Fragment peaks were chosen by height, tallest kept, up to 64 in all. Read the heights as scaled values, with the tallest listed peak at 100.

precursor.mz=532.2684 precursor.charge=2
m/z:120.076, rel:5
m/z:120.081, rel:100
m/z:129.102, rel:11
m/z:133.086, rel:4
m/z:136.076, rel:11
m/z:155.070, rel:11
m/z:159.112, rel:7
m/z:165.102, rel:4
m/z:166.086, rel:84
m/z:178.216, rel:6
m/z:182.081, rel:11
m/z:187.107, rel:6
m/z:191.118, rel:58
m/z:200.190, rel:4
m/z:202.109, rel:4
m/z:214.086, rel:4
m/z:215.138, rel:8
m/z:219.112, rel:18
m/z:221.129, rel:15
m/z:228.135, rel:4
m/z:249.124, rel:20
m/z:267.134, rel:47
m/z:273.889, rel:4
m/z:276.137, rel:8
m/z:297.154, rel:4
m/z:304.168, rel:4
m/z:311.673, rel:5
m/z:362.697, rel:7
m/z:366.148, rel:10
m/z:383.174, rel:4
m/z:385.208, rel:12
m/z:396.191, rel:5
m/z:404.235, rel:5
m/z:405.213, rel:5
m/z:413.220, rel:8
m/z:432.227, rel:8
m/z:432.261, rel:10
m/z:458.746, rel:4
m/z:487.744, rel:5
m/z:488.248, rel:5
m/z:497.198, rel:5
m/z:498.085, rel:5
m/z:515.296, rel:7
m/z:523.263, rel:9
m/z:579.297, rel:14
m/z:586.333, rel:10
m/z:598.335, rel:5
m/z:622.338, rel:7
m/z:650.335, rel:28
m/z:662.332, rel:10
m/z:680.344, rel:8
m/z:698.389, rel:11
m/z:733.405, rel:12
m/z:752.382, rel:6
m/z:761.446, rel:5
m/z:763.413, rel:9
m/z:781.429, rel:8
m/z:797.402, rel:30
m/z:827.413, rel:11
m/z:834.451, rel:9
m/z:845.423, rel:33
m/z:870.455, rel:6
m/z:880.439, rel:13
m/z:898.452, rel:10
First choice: AFM(ox)KGVFTF
ID confidence: 99%
PTMs: oxidation on M3
Calculated monoisotopic mass: 1062.5208 Da
Precursor error: +1.3 ppm
Intensity explained: 70%
Backbone bonds with an ion: 6 of 8
Order not shown by the fragments: A1-F2, K4-G5
Fragment ions:
| m/z | ion |
|---|---|
| 120.081 | imm. F |
| 166.086 | y1 |
| 191.118 | a2 |
| 219.112 | b2 |
| 249.124 | y2-18 |
| 267.134 | y2 |
| 276.137 | b5^2 |
| 304.168 | GVF internal |
| 366.148 | b3 |
| 396.191 | y3-18 |
| 405.213 | GVFT internal |
| 432.227 | M(ox)KGV internal |
| 432.261 | KGVF internal |
| 487.744 | y8-18^2 |
| 488.248 | y8-18^2 iso1 |
| 523.263 | precursor-18^2 |
| 586.333 | b6-64 |
| 622.338 | a6 |
| 650.335 | b6 |
| 698.389 | y6 |
| 733.405 | b7-64 |
| 781.429 | y7-64 |
| 797.402 | b7 |
| 827.413 | y7-18 |
| 834.451 | b8-64 |
| 845.423 | y7 |
| 870.455 | a8 |
| 880.439 | b8-18 |
| 898.452 | b8 |

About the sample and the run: The origin of the sample is Homo sapiens. Conditions of this sample: extract: HLA-I bound peptides (immunoprecipitation). No enzymatic digestion preceded the measurement of these peptides. The fragmentation method was HCD, and the measurements were made on Orbitrap Fusion Lumos.